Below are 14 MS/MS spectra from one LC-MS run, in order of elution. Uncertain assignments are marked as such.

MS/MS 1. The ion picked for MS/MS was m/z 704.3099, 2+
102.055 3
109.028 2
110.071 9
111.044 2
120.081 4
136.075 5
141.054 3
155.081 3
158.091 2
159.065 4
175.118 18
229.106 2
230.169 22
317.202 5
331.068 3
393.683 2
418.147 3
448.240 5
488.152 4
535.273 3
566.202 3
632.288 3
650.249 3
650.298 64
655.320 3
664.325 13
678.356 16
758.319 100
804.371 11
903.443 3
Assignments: 175.118 (y1 +R), 418.147 (y2 +Y(ph)), 758.319 (y6), 317.202 (b1 +(tmt)-S), 448.240 (b2 +M), 535.273 (b3 +S), 650.298 (b4 +D), 804.371 (b6 +PG), 903.443 (b7 +V), 158.091 (y1-17), 488.152 (y3-17), 632.288 (b4-18), 655.320 (prec-98^2), 155.081 (int. PG), 331.068 (int. SY(ph)), 136.075 (immonium Y), 230.169 (intact tag)
Proposed sequence: (tmt)-SMSDPGVSY(ph)R (prob. 99%)
Calculated mass: 1406.6104 Da | Precursor mass error: -3.7 ppm | From protein: Pyruvate dehydrogenase E1 component subunit alpha, somatic form, mitochondrial (Pdha1, P35486) | Precursor neutral mass: 1406.605 Da | Residues the ladder does not order: P5-G6

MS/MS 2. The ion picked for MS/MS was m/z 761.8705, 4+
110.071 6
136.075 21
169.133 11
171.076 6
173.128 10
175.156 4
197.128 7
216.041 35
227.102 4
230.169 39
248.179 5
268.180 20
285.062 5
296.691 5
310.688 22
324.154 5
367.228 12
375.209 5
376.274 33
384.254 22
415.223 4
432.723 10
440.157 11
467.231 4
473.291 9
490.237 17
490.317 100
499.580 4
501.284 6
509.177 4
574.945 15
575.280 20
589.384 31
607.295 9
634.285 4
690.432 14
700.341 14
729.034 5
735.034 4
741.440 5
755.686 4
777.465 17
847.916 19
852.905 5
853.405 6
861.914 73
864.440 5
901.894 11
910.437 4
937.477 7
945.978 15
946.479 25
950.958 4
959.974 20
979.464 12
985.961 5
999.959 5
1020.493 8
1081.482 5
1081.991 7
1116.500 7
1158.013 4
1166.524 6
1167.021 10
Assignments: 376.274 (y1 +K(tmt)), 490.317 (y2 +N), 852.905 (b13^2), 473.291 (y2-17), 136.075 (immonium Y), 230.169 (intact tag), 853.405 (b13^2 isotope)
Proposed sequence: (tmt)-MSPWPQDSRGGLYNSMDSLDSNK(tmt) picked at isotope +1 (prob. 40%) or (tmt)-MSPWPQDSRGGLYN(deam)SMDSLDSNK(tmt) (prob. 10%) or (tmt)-MSPWPQ(deam)DSRGGLYNSMDSLDSNK(tmt) (prob. 5%)
Precursor neutral mass: 3043.453 Da (M+1 peak)

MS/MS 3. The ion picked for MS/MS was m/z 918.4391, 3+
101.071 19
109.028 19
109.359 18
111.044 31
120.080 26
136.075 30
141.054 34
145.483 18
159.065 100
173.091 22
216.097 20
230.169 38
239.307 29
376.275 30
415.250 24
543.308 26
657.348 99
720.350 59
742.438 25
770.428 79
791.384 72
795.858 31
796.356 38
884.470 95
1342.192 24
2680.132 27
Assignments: 376.275 (y1 +K(tmt)), 720.350 (y3 +TY(ph)), 791.384 (y4 +A), 415.250 (b2 +(tmt)-NA), 543.308 (b3 +Q), 657.348 (b4 +N), 770.428 (b5 +I), 884.470 (b6 +N), 742.438 (a5), 173.091 (int. AT), 216.097 (int. SQ), 101.071 (immonium Q), 120.080 (immonium F), 136.075 (immonium Y), 230.169 (intact tag)
Proposed sequence: (tmt)-NAQNINPSSSQNSQNFATY(ph)K(tmt) picked at isotope +2 (prob. 90%)
Calculated mass: 2750.3067 Da | From protein: Glutamate receptor 2 (Gria2, P23819) | Precursor neutral mass: 2752.295 Da (M+2 peak) | Residues the ladder does not order: N1-A2, P7-F16, T18-Y19

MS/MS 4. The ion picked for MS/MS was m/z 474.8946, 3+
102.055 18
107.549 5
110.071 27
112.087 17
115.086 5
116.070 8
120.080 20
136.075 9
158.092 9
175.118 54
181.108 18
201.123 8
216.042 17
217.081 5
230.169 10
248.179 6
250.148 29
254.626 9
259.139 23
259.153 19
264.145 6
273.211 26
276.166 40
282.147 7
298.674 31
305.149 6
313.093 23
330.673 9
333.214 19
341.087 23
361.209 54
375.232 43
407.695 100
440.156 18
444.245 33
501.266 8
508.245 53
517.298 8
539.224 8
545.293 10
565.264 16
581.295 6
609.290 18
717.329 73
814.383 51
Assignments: 175.118 (y1 +R), 276.166 (y2 +T), 375.232 (y3 +V), 717.329 (y5 +Y(ph)V), 814.383 (y6 +P), 407.695 (y6^2), 361.209 (b1 +(tmt)-M), 508.245 (b2 +M(ox)), 609.290 (b3 +T), 158.092 (y1-17), 259.139 (y2-17), 444.245 (b2-64), 545.293 (b3-64), 333.214 (a1), 581.295 (a3), 201.123 (int. VT), 313.093 (int. PY(ph)-28), 341.087 (int. PY(ph)), 440.156 (int. PY(ph)V), 539.224 (int. PY(ph)VV), 112.087 (immonium R-17), 136.075 (immonium Y), 216.042 (immonium Y(ph)), 230.169 (intact tag)
Proposed sequence: (tmt)-MM(ox)TPY(ph)VVTR (prob. 98%)
Calculated mass: 1421.6651 Da | Precursor mass error: -2.2 ppm | Precursor neutral mass: 1421.662 Da | Residues the ladder does not order: Y5-V6

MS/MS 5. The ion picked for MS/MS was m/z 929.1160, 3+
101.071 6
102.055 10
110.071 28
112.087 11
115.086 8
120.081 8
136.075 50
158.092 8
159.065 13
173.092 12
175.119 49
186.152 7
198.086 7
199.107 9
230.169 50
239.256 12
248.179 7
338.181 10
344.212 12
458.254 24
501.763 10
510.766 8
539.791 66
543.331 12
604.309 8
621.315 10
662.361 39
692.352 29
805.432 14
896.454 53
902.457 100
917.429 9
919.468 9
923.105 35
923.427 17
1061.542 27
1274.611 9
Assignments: 175.119 (y1 +R), 338.181 (y2 +Y), 662.361 (y5 +PVQ), 539.791 (y8^2 +PYR), 604.309 (y9^2 +E), 344.212 (b1 +(tmt)-N), 458.254 (b2 +N), 621.315 (b3 +Y), 692.352 (b4 +A), 805.432 (b5 +L), 919.468 (b6 +N), 158.092 (y1-17), 1061.542 (y8-17), 902.457 (b6-17), 923.105 (prec-17^3), 173.092 (int. TA), 101.071 (immonium Q), 102.055 (immonium E), 112.087 (immonium R-17), 136.075 (immonium Y), 230.169 (intact tag)
Proposed sequence: (tmt)-NNYALNTAATY(ph)AEPYRPVQYR picked at isotope +1 (prob. 90%)
Calculated mass: 2783.3271 Da | From protein: Plakophilin-4 (Pkp4, Q68FH0) | Precursor neutral mass: 2784.326 Da (M+1 peak) | Residues the ladder does not order: T7-A12, P14-R16, P17-Q19

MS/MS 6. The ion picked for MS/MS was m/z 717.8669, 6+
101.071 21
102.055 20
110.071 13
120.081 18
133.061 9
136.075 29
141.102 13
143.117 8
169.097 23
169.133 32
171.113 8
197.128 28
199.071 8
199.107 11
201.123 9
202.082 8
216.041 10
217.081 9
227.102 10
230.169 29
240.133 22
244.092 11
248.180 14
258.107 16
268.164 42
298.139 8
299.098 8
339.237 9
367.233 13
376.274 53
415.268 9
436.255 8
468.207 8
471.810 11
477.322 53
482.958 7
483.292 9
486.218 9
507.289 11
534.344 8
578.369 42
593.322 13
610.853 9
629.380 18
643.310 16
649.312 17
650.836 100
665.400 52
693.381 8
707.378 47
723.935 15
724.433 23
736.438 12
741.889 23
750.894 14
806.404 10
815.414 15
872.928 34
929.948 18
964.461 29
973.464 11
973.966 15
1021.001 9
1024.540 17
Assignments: 376.274 (y1 +K(tmt)), 477.322 (y2 +T), 578.369 (y3 +T), 665.400 (y4 +S), 736.438 (y5 +A), 1024.540 (y8 +SSN), 415.268 (b4^2), 471.810 (b5^2 +L), 593.322 (b6^2 +Y(ph)), 650.836 (b7^2 +D), 707.378 (b8^2 +I), 750.894 (b9^2 +S), 815.414 (b10^2 +E), 872.928 (b11^2 +D), 929.948 (b12^2 +N), 973.464 (b13^2 +S), 741.889 (b9-18^2), 806.404 (b10-18^2), 964.461 (b13-18^2), 1021.001 (b14-18^2), 141.102 (int. PA-28), 143.117 (int. VA-28), 169.097 (int. PA), 169.133 (int. PV-28), 171.113 (int. VA), 197.128 (int. PV), 199.071 (int. SE-18), 201.123 (int. IS), 202.082 (int. NS), 217.081 (int. SE), 240.133 (int. PAA), 244.092 (int. DQ), 258.107 (int. QE), 268.164 (int. APV), 367.233 (int. PVAV), 436.255 (int. PAAPV), 486.218 (int. QELD), 507.289 (int. PAAPVA), 101.071 (immonium Q), 102.055 (immonium E), 136.075 (immonium Y), 216.041 (immonium Y(ph)), 230.169 (intact tag), 973.966 (b13^2 isotope)
Proposed sequence: (tmt)-K(tmt)AGNLY(ph)DISEDNSLQELDQPAAPVAVSSNASTTK(tmt) picked at isotope +1 (prob. 80%)
Precursor neutral mass: 4301.158 Da (M+1 peak)

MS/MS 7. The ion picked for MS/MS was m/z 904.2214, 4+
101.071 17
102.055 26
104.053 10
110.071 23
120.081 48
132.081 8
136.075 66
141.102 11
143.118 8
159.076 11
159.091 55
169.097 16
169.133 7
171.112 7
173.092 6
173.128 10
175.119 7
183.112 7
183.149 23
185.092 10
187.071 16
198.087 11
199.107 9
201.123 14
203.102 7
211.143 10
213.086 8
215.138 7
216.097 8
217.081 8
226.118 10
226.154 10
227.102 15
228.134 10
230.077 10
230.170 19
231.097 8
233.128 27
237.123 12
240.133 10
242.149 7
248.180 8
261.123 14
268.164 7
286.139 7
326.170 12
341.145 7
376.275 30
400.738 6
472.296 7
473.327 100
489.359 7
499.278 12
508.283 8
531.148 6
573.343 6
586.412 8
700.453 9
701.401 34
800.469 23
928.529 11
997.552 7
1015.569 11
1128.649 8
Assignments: 376.275 (y1 +K(tmt)), 473.327 (y2 +P), 586.412 (y3 +L), 700.453 (y4 +N), 472.296 (b2 +(tmt)-EI), 573.343 (b3 +T), 701.401 (b4 +Q), 800.469 (b5 +V), 928.529 (b6 +Q), 1015.569 (b7 +S), 1128.649 (b8 +L), 997.552 (b7-18), 531.148 (int. TY(ph)AD), 101.071 (immonium Q), 102.055 (immonium E), 136.075 (immonium Y), 230.170 (intact tag)
Proposed sequence: (tmt)-EITQVQSLIQDTNDINDITY(ph)ADLNLPK(tmt) picked at isotope +1 (prob. 85%)
Calculated mass: 3611.8377 Da | From protein: Tyrosine-protein phosphatase non-receptor type substrate 1 (Sirpa, P97797) | Precursor neutral mass: 3612.856 Da (M+1 peak) | Residues the ladder does not order: E1-I2, I9-L23

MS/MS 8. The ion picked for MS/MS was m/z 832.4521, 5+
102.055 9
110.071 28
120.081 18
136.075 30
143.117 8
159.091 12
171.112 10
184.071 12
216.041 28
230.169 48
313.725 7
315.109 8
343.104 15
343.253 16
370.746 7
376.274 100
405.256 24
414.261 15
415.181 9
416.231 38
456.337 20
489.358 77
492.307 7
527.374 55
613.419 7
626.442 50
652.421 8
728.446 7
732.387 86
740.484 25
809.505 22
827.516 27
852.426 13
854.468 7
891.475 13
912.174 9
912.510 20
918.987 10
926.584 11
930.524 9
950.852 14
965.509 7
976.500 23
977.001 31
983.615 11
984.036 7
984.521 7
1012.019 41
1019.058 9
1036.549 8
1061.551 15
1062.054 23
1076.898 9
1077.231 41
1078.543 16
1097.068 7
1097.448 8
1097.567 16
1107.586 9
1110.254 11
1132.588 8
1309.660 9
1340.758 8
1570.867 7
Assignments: 376.274 (y1 +K(tmt)), 489.358 (y2 +L), 732.387 (y3 +Y(ph)), 416.231 (y4^2 +V), 930.524 (y5 +V), 1309.660 (y8 +TYD), 891.475 (y10^2 +K(tmt)N(deam)), 1019.058 (y13^2 +AAL), 343.253 (b1 +(tmt)-I), 456.337 (b2 +L), 527.374 (b3 +A), 626.442 (b4 +V), 740.484 (b5 +N), 827.516 (b6 +S), 926.584 (b7 +V), 1340.758 (b11), 1570.867 (b13 +VM), 854.468 (b14^2 +H), 918.987 (b15^2 +E), 976.500 (b16^2 +D), 1012.019 (b17^2 +A), 1061.551 (b18^2 +V), 1097.068 (b19^2 +A), 1132.588 (b20^2 +A), 912.174 (b22^3 +LK(tmt)), 1076.898 (b26^3), 809.505 (b6-18), 143.117 (int. AV-28), 171.112 (int. AV), 315.109 (int. VY(ph)-28), 343.104 (int. VY(ph)), 415.181 (int. GLED), 613.419 (int. AALK(tmt)), 102.055 (immonium E), 110.071 (immonium H), 136.075 (immonium Y), 216.041 (immonium Y(ph)), 230.169 (intact tag), 912.510 (b22^3 isotope), 977.001 (b16^2 isotope), 1062.054 (b18^2 isotope), 1097.567 (b19^2 isotope)
Proposed sequence: (tmt)-ILAVNSVGLEDVMHEDAVAALK(tmt)N(deam)TYDVVY(ph)LK(tmt) (prob. 60%) or (tmt)-ILAVNSVGLEDVMHEDAVAALK(tmt)NTYDVVY(ph)LK(tmt) picked at isotope +1 (prob. 30%)
Precursor neutral mass: 4157.224 Da

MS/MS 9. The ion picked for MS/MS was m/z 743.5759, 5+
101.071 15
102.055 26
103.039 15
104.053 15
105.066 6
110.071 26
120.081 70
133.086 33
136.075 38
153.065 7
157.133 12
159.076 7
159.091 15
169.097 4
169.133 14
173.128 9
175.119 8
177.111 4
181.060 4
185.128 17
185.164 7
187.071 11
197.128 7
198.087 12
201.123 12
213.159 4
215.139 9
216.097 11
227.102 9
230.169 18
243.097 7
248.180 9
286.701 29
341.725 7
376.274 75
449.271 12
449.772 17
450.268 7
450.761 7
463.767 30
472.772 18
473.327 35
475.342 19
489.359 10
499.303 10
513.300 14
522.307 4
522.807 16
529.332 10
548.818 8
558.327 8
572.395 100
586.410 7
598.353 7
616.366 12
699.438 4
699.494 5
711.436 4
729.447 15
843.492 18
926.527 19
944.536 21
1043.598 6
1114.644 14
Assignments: 376.274 (y1 +K(tmt)), 475.342 (y2 +V), 572.395 (y3 +P), 286.701 (y3^2), 529.332 (b2 +(tmt)-WI), 616.366 (b3 +S), 729.447 (b4 +L), 843.492 (b5 +N), 944.536 (b6 +T), 1043.598 (b7 +V), 1114.644 (b8 +A), 598.353 (b3-18), 711.436 (b4-18), 926.527 (b6-18), 157.133 (int. AL-28), 159.076 (int. EG-28), 169.133 (int. PV-28), 173.128 (int. IS-28), 185.128 (int. AL), 185.164 (int. LV-28), 187.071 (int. EG), 197.128 (int. PV), 198.087 (int. NT-18), 201.123 (int. IS), 213.159 (int. LV), 216.097 (int. NT), 101.071 (immonium Q), 102.055 (immonium E), 104.053 (immonium M), 110.071 (immonium H), 136.075 (immonium Y), 159.091 (immonium W), 230.169 (intact tag)
Proposed sequence: (tmt)-WISLNTVALVTDNAVY(ph)HWSMEGESQPVK(tmt) picked at isotope +1 (prob. 35%) or (tmt)-WISLNTVALVTDNAVYHWS(ph)MEGESQPVK(tmt) picked at isotope +1 (prob. 20%) or (tmt)-WISLNTVALVTDNAVYHWSMEGES(ph)QPVK(tmt) picked at isotope +1 (prob. 20%) or (tmt)-WISLNTVALVT(ph)DNAVYHWSMEGESQPVK(tmt) picked at isotope +1 (prob. 15%)
Precursor neutral mass: 3712.843 Da (M+1 peak)

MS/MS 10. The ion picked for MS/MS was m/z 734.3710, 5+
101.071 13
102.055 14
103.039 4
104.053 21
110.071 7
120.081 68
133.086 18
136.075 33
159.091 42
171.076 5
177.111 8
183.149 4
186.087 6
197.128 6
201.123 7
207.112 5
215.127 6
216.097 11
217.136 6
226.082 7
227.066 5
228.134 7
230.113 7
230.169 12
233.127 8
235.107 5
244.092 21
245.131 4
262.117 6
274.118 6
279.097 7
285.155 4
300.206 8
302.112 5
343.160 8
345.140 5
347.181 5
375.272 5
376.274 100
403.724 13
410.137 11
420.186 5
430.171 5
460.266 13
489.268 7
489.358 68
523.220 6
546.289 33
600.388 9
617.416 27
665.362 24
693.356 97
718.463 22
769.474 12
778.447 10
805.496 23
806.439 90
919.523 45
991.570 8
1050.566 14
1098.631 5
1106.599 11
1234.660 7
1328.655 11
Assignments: 376.274 (y1 +K(tmt)), 489.358 (y2 +I), 617.416 (y3 +Q), 718.463 (y4 +T), 805.496 (y5 +S), 991.570 (y6 +W), 1106.599 (y7 +D), 1234.660 (y8 +Q), 489.268 (b3 +(tmt)-GAM), 546.289 (b4 +G), 693.356 (b5 +F), 806.439 (b6 +I), 919.523 (b7 +L), 1050.566 (b8 +M), 1328.655 (b10 +YD), 600.388 (y3-17), 665.362 (a5), 778.447 (a6), 186.087 (int. NA), 207.112 (int. SF-28), 216.097 (int. TN), 217.136 (int. LM-28), 226.082 (int. NE-18), 228.134 (int. VQ), 230.113 (int. TQ), 235.107 (int. SF), 244.092 (int. NE), 245.131 (int. LM), 262.117 (int. FN), 274.118 (int. WS), 279.097 (int. YD), 285.155 (int. NAV), 302.112 (int. DW), 343.160 (int. VQD), 345.140 (int. TNE), 410.137 (int. MYD), 420.186 (int. SFNA), 430.171 (int. QDW), 523.220 (int. LMYD), 101.071 (immonium Q), 102.055 (immonium E), 104.053 (immonium M), 120.081 (immonium F), 136.075 (immonium Y), 159.091 (immonium W), 230.169 (intact tag)
Proposed sequence: (tmt)-GAMGFILMYDITNEESFNAVQDWSTQIK(tmt) picked at isotope +1 (prob. 90%)
Calculated mass: 3665.8152 Da | Precursor neutral mass: 3666.819 Da (M+1 peak) | Residues the ladder does not order: G1-M3, Y9-D10, I11-V20

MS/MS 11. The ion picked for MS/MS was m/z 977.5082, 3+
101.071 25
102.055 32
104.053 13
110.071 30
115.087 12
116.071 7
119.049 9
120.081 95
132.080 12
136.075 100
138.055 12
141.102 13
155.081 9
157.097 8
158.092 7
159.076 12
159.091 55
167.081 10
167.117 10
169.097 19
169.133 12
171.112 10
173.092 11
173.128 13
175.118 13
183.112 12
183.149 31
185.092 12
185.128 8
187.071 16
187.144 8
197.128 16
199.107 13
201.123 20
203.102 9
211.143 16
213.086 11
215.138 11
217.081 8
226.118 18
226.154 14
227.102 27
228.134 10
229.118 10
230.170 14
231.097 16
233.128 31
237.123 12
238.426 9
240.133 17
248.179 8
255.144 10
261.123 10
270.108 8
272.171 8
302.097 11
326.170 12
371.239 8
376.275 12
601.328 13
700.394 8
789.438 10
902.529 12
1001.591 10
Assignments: 175.118 (y1 +R), 789.438 (b5), 902.529 (b6 +L), 1001.591 (b7 +V), 158.092 (y1-17), 228.134 (int. IGG), 101.071 (immonium Q), 102.055 (immonium E), 104.053 (immonium M), 120.081 (immonium F), 136.075 (immonium Y), 230.170 (intact tag)
Proposed sequence: (tmt)-FNIQGLVIIGGFEAYTGGLELM(ox)EGR picked at isotope +1 (prob. 35%)
Precursor neutral mass: 2929.503 Da (M+1 peak)

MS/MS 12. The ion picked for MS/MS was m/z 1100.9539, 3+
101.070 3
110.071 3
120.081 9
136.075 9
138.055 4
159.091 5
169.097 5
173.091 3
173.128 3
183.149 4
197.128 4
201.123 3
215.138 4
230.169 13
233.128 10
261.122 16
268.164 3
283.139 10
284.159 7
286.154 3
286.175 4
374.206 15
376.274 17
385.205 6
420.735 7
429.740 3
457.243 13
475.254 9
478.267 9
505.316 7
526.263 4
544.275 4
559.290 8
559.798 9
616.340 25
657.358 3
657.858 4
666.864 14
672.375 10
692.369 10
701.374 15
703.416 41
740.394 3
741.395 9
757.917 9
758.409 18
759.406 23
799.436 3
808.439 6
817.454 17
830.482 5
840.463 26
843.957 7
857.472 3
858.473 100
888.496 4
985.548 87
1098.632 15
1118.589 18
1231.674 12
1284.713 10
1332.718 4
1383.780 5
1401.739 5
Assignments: 376.274 (y1 +K(tmt)), 505.316 (y2 +E), 703.416 (y4 +PT), 817.454 (y5 +N), 888.496 (y6 +A), 985.548 (y7 +P), 1098.632 (y8 +L), 1284.713 (y9 +W), 1383.780 (y10 +V), 559.290 (b3 +(tmt)-EAE), 672.375 (b4 +I), 759.406 (b5 +S), 858.473 (b6 +V), 1118.589 (b8 +PY), 1231.674 (b9 +L), 1332.718 (b10 +T), 741.395 (b5-18), 840.463 (b6-18), 1401.739 (b11-18), 830.482 (a6), 169.097 (int. PA), 173.091 (int. TA), 173.128 (int. IS-28), 197.128 (int. VP), 201.123 (int. IS), 215.138 (int. LT), 233.128 (int. PY-28), 261.122 (int. PY), 268.164 (int. ITA-18), 283.139 (int. PAN), 284.159 (int. SVP), 286.154 (int. VW), 286.175 (int. ITA), 374.206 (int. PYL), 475.254 (int. PYLT), 136.075 (immonium Y), 159.091 (immonium W), 230.169 (intact tag)
Proposed sequence: (tmt)-EAEISVPYLTSITALVVWLPANPTEK(tmt) picked at isotope +1 (prob. 99%)
Calculated mass: 3298.8470 Da | From protein: Microtubule-associated protein 1A (Map1a, Q9QYR6) | Precursor neutral mass: 3299.840 Da (M+1 peak) | Residues the ladder does not order: E1-E3, P7-Y8, S11-V16, P23-T24

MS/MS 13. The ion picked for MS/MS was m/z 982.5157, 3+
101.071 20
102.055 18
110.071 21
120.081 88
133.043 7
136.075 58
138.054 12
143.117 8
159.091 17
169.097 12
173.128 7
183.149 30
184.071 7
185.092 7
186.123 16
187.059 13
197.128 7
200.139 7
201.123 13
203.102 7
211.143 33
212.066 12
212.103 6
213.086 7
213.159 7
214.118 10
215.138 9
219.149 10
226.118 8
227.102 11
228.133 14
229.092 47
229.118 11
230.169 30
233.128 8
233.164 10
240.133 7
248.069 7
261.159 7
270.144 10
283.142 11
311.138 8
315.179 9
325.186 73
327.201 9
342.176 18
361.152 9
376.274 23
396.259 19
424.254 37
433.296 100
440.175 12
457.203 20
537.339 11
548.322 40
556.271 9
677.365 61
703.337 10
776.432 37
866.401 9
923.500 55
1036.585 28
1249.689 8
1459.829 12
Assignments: 376.274 (y1 +K(tmt)), 433.296 (y2 +G), 548.322 (y3 +D), 677.365 (y4 +E), 776.432 (y5 +V), 923.500 (y6 +F), 1036.585 (y7 +L), 1249.689 (y9 +NV), 1459.829 (y11 +PL), 229.092 (b2 +NN), 342.176 (b3 +I), 457.203 (b4 +D), 556.271 (b5 +V), 703.337 (b6 +F), 866.401 (b7 +Y), 212.066 (b2-17), 440.175 (b4-17), 183.149 (int. IP-28), 186.123 (int. NV-28), 200.139 (int. NI-28), 201.123 (int. ID-28), 211.143 (int. IP), 213.159 (int. VL), 214.118 (int. NV), 228.133 (int. NI), 229.118 (int. ID), 233.164 (int. LF-28), 248.069 (int. SC(cam)), 261.159 (int. LF), 283.142 (int. FY-28), 311.138 (int. FY), 325.186 (int. PLN), 327.201 (int. LNV), 361.152 (int. SC(cam)L), 424.254 (int. PLNV), 537.339 (int. PLNVL), 102.055 (immonium E), 120.081 (immonium F), 133.043 (immonium C(cam)), 136.075 (immonium Y), 230.169 (intact tag)
Proposed sequence: NNIDVFYFSC(cam)LIPLNVLFVEDGK(tmt) (prob. 99%)
Calculated mass: 2944.5248 Da | Precursor mass error: +0.2 ppm | From protein: AP-2 complex subunit beta (Ap2b1, Q9DBG3) | Precursor neutral mass: 2944.525 Da | Residues the ladder does not order: F8-I12, P13-L14, N15-V16

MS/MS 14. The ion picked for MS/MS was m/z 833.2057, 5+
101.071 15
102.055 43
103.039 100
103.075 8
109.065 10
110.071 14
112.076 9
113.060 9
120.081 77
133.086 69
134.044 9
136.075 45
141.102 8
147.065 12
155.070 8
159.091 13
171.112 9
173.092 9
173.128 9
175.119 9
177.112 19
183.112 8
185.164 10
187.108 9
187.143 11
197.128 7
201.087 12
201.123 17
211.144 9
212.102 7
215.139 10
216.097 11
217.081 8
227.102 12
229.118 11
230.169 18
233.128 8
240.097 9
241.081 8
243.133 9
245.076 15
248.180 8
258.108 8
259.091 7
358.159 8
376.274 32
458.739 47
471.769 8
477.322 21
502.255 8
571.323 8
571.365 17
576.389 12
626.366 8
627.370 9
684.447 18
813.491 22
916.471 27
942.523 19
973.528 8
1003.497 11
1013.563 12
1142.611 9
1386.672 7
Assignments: 376.274 (y1 +K(tmt)), 477.322 (y2 +T), 576.389 (y3 +V), 916.471 (y5 +PY(ph)), 458.739 (y5^2), 1003.497 (y6 +S), 502.255 (y6^2), 571.365 (b3 +(tmt)-IID), 684.447 (b4 +L), 813.491 (b5 +E), 942.523 (b6 +E), 1013.563 (b7 +A), 1142.611 (b8 +E), 1386.672 (b10 +DE), 358.159 (int. DLE), 101.071 (immonium Q), 102.055 (immonium E), 136.075 (immonium Y), 230.169 (intact tag)
Proposed sequence: (tmt)-IIDLEEAEDEIEDIQQEITVLSQC(cam)DSPY(ph)VTK(tmt) picked at isotope +1 (prob. 80%)
Precursor neutral mass: 4160.992 Da (M+1 peak)

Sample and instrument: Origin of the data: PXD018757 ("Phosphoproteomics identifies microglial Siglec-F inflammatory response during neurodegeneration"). Species: Mus musculus. Phosphoproteomics of mouse models of neurodegeneration (CK-p25, 5XFAD, Tau P301S) in hippocampus and cortex, compared with wild-type or control mice. TMT-multiplexed peptides were enriched for phosphotyrosine, MAPK/CDK substrate motifs or global phosphopeptides. Urea lysis, trypsin digestion, TMT 6/10-plex labelling, pTyr IP plus IMAC, pSer/pThr motif IP, high-pH fractionation, Fe-NTA; nanoLC-MS/MS on Q Exactive Plus/HF-X Orbitrap, HCD. The sample: method: TMT labelled, phosphopeptide enrichment, LC-MS/MS; extract: phosphotyrosine enrichment. Proteins were cut into peptides with trypsin. Frag. method: HCD.